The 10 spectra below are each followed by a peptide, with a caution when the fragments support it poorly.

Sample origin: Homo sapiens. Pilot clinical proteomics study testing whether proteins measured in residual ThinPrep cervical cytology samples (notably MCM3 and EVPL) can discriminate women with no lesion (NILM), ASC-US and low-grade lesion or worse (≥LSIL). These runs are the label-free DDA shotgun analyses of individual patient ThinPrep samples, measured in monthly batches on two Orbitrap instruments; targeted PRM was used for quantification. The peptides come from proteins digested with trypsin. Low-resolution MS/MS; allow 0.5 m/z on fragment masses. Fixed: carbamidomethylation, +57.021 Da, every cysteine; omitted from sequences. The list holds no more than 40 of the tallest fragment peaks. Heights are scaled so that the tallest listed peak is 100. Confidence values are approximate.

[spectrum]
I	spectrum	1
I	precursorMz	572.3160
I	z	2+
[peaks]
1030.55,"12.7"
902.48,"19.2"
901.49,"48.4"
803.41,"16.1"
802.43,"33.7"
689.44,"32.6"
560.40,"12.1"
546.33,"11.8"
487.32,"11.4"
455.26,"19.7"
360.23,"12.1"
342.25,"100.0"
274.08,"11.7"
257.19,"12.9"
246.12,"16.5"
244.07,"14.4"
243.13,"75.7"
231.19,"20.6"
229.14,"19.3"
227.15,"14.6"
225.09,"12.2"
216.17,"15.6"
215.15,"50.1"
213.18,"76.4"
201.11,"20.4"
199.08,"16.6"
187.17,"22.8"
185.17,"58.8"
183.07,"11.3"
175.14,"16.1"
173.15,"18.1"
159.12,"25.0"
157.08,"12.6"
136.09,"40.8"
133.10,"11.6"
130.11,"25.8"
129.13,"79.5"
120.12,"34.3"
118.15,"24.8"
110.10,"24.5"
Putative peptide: IEVLEEE(me)LR
Confidence: 35%
Other contenders: IEVLEE(me)ELR (confidence 30%); IEVLE(me)EELR (confidence 25%)
Localization is not certain.
Protein match: Desmoplakin (DSP, P15924)
Species: Homo sapiens
Peaks accounted for, taking the likeliest candidate:
mz,ion
175.14,y1
560.40,y4
689.44,y5
802.43,y6
901.49,y7
1030.55,y8
243.13,b2
342.25,b3
455.26,b4
157.08,y1-18
225.09,b2-18
215.15,a2
803.41,y6 isotope
902.48,y7 isotope

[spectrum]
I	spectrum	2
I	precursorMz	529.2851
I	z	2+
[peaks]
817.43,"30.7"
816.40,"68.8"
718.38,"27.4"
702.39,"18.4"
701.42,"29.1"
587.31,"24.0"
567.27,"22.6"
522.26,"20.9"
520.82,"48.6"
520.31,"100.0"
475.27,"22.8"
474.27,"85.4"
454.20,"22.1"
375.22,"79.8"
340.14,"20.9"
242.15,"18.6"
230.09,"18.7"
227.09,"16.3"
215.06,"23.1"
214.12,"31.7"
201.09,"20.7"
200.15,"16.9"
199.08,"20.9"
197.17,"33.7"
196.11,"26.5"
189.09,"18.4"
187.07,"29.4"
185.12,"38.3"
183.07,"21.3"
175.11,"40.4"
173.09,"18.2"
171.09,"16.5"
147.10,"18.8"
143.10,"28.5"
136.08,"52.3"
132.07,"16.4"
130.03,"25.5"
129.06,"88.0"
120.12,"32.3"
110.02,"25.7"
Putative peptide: QLDNIVGE(me)R
Confidence: 85%
Mods: methylation on E8
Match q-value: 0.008
Protein match: Keratin, type II cytoskeletal 6B (KRT6B, P04259)
Species: Homo sapiens
Order not shown by the fragments: Q1-L2, G7-E8
Peaks accounted for:
mz,ion
175.11,y1
375.22,y3
474.27,y4
587.31,y5
701.42,y6
816.40,y7
242.15,b2
340.14,b3-17
454.20,b4-17
567.27,b5-17
214.12,a2
520.31,p-18^2+
475.27,y4 isotope
817.43,y7 isotope

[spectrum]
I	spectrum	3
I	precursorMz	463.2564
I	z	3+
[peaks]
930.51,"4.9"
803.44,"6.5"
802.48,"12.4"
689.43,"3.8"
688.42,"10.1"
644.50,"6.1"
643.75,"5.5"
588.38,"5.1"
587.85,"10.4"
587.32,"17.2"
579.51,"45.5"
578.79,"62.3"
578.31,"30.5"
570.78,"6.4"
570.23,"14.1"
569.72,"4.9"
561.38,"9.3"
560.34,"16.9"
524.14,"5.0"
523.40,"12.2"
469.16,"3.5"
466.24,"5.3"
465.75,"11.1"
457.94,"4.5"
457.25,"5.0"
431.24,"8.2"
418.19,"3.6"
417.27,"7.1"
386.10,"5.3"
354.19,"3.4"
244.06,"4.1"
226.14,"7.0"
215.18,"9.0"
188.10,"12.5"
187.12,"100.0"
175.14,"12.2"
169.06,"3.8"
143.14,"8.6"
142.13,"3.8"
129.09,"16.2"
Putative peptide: TIQDKNKEIE(me)R
Confidence: 45%
Other contenders: TIQDKNKE(me)IER (confidence 45%)
Localization is not certain.
Protein match: Desmoplakin (DSP, P15924)
Species: Homo sapiens
Peaks accounted for, taking the likeliest candidate:
mz,ion
175.14,y1
431.24,y3
560.34,y4
688.42,y5
802.48,y6
930.51,y7
465.75,y7^2+
523.40,y8^2+
587.32,y9^2+
643.75,y10^2+
215.18,b2
578.31,y9-18^2+
187.12,a2
689.43,y5 isotope
803.44,y6 isotope

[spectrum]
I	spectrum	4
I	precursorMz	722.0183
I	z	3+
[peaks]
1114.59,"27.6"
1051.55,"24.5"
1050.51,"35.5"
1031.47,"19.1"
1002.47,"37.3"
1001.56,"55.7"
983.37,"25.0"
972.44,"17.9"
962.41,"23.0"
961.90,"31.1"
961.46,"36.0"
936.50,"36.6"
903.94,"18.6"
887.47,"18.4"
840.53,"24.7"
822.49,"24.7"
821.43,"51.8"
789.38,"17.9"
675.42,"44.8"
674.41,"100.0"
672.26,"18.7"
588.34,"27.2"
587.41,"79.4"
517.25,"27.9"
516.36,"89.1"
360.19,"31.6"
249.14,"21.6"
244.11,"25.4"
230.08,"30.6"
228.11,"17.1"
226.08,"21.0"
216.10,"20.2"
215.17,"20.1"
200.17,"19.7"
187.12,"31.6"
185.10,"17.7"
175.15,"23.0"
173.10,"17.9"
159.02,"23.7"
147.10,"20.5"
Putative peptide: LTGFHE(me)TSNINDFSAGVANR
Confidence: 80%
Peaks accounted for:
mz,ion
175.15,y1
360.19,y3
230.08,y4^2+
516.36,y5
587.41,y6
674.41,y7
821.43,y8
936.50,y9
1050.51,y10
215.17,b2
887.47,b8
1001.56,b9
1114.59,b10
672.26,b12^2+
789.38,b14^2+
187.12,a2
244.11,a3
517.25,y5 isotope
588.34,y6 isotope
675.42,y7 isotope
822.49,y8 isotope
1002.47,b9 isotope
1051.55,y10 isotope

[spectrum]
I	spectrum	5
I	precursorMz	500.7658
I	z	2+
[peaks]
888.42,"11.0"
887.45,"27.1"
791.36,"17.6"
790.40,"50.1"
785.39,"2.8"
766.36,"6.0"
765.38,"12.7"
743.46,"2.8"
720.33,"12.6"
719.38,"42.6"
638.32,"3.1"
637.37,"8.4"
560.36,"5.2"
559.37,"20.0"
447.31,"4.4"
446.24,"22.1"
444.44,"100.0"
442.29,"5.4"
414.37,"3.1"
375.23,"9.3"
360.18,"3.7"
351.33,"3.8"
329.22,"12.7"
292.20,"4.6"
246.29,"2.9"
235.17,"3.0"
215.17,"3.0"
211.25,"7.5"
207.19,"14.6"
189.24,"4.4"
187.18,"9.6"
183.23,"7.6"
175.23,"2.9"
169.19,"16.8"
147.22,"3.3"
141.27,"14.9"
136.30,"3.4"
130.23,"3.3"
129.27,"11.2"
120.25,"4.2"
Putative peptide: IPACIAGE(me)R
Confidence: 75%
Other contenders: IPACIAGER(me) (confidence 10%)
Localization is not certain.
Peaks accounted for, taking the likeliest candidate:
mz,ion
175.23,y1
375.23,y3
446.24,y4
559.37,y5
719.38,y6
360.18,y6^2+
790.40,y7
887.45,y8
444.44,y8^2+
211.25,b2
442.29,b4
183.23,a2
447.31,y4 isotope
560.36,y5 isotope
720.33,y6 isotope
791.36,y7 isotope
888.42,y8 isotope

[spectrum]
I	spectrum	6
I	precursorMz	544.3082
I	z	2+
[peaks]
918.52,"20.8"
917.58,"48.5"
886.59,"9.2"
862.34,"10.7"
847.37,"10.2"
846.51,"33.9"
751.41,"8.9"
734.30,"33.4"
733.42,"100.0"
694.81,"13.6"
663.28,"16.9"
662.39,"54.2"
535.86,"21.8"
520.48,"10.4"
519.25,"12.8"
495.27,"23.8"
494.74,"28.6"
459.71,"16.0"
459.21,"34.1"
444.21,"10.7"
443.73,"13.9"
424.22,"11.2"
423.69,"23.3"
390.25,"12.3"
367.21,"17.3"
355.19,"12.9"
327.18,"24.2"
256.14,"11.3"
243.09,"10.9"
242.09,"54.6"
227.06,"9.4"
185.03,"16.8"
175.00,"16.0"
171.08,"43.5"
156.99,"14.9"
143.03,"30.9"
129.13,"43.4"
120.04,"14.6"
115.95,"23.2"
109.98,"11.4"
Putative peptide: VAALAE(me)EKSR
Confidence: 85%
Mods: methylation on E6
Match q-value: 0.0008
Protein match: Periplakin (PPL, O60437)
Species: Homo sapiens
Order not shown by the fragments: K8-S9
Peaks accounted for:
mz,ion
175.00,y1
390.25,y3
519.25,y4
662.39,y5
733.42,y6
367.21,y6^2+
846.51,y7
423.69,y7^2+
917.58,y8
459.21,y8^2+
494.74,y9^2+
171.08,b2
242.09,b3
355.19,b4
143.03,a2
327.18,a4
663.28,y5 isotope
734.30,y6 isotope
847.37,y7 isotope
918.52,y8 isotope

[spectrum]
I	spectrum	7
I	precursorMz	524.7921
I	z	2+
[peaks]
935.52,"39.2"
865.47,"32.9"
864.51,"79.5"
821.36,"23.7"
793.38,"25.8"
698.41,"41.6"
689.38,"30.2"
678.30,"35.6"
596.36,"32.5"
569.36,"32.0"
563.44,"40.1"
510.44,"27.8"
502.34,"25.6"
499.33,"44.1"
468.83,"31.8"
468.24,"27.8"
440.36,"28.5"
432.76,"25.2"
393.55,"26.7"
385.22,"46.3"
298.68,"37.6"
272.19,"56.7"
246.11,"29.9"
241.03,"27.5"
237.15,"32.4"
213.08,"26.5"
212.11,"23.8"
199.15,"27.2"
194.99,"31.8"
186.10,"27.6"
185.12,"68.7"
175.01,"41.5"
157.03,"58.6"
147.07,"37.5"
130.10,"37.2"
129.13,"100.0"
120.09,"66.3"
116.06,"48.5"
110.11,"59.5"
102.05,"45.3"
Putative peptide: no confident match

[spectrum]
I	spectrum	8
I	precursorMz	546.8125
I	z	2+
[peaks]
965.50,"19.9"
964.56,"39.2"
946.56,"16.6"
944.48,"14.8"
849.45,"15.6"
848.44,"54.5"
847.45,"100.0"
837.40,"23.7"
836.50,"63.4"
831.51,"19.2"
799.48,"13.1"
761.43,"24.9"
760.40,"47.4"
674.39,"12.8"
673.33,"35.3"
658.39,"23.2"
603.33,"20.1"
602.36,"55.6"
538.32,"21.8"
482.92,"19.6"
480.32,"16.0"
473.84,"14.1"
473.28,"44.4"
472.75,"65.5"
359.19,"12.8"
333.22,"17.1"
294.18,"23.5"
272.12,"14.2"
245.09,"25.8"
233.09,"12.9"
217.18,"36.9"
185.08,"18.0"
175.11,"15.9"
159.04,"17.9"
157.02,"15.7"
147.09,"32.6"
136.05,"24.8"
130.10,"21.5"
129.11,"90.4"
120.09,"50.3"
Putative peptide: unidentified

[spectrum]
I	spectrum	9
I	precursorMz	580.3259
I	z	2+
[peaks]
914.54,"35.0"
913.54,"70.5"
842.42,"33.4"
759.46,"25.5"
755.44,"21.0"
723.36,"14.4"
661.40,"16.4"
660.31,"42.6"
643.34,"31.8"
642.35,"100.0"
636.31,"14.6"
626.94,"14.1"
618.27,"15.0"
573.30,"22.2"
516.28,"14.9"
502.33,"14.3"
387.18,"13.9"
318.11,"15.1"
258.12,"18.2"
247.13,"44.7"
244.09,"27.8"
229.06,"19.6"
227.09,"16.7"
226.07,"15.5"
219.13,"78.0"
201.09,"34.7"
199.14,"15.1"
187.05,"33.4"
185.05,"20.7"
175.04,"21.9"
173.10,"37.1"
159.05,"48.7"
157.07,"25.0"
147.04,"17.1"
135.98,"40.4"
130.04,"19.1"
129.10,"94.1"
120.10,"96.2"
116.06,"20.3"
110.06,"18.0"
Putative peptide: VFASLPQVE(me)R
Confidence: 85%
Mods: methylation on E9
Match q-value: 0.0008
Protein match: WD repeat-containing protein 1 (WDR1, O75083)
Species: Homo sapiens
Order not shown by the fragments: V1-F2, P6-E9
Peaks accounted for:
mz,ion
175.04,y1
642.35,y5
755.44,y6
842.42,y7
913.54,y8
247.13,b2
157.07,y1-18
229.06,b2-18
387.18,b4-18
219.13,a2
318.11,y2 or b3
120.10,F immonium
643.34,y5 isotope
914.54,y8 isotope

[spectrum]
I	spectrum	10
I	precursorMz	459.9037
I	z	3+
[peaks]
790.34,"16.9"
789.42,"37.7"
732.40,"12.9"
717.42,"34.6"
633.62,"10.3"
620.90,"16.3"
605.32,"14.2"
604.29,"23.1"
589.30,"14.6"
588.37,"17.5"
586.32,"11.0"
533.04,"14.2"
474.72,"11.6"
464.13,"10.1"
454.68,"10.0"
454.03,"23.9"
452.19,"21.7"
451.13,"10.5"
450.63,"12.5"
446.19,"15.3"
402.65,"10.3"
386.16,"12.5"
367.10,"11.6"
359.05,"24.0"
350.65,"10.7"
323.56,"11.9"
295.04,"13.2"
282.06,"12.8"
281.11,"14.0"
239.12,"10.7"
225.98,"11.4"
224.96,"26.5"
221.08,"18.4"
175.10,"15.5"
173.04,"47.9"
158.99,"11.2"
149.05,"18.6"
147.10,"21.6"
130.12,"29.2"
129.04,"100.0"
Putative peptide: HSGIGHGQASSAVR(me)
Confidence: 70%
Peaks accounted for:
mz,ion
359.05,y3
446.19,y4
604.29,y6
732.40,y7
789.42,y8
620.90,y13^2+
224.96,b2
452.19,b5
323.56,b7^2+
586.32,y6-18 or b13-18^2+
454.03,p-18^3+
790.34,y8 isotope